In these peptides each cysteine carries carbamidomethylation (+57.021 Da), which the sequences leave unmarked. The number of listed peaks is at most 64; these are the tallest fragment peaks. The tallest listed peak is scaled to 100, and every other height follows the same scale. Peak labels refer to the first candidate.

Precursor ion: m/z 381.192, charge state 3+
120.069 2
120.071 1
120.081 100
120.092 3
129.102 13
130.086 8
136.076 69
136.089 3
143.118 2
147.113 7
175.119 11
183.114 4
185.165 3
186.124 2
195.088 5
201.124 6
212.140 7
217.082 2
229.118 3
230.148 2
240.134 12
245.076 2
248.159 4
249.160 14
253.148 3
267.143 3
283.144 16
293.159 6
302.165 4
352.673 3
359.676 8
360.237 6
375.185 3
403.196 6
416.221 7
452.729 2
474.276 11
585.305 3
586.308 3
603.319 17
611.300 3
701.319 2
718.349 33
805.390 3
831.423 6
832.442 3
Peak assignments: y1 at 175.12 | y3 at 360.24 | y4 at 474.28 | y5 at 603.32 | y5 2+ at 302.17 | y6 at 718.35 | y6 2+ at 359.68 | y7 at 831.42 | y7 2+ at 416.22 | y5-H2O at 585.31 | y5-H2O 2+ at 293.16 | y6-NH3 at 701.32 | a2 at 283.14 | precursor-H2O 3+ at 375.19 | internal-GK at 186.12 | internal-LD-CO at 201.12 | internal-DE-CO at 217.08 | internal-LD at 229.12 | internal-DE at 245.08 | immonium F at 120.08 | immonium Y at 136.08
Proposed peptide: FYLDENGKR
Estimated confidence: confident
Modified residues: none | Matched intensity: 73% | Measured neutral mass: 1140.554 Da

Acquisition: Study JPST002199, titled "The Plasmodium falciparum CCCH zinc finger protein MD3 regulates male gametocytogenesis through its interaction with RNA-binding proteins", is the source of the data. Conditions of this sample: organism: Plasmodium falciparum. Digestion enzyme: trypsin. Ion dissociation was performed by HCD.